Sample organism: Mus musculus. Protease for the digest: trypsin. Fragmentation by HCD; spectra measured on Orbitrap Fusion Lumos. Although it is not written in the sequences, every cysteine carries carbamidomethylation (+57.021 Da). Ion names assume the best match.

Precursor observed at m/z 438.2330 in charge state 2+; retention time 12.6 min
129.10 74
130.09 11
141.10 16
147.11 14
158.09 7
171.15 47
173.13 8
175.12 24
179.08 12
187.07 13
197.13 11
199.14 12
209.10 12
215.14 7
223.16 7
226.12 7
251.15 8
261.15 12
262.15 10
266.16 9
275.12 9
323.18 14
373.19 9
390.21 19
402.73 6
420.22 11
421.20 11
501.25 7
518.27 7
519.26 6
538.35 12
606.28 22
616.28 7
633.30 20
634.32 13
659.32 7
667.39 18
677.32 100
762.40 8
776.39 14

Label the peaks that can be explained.
- y(1)-17, 158.09
- a(2), 171.15
- y(1), 175.12
- b(2), 199.14
- y(2), 262.15
- y(3)-17, 373.19
- y(3), 390.21
- y(4), 519.26
- y(5), 606.28
- y(6)-18, 659.32
- y(6), 677.32
- y(7), 776.39

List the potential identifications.
VVASEQSR [99%]

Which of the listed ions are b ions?
b2.

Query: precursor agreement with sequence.
The calculated m/z is 438.2327, so the error is +0.7 ppm.

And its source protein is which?
Phosphomevalonate kinase (Pmvk, Q9D1G2), residues 131 to 138.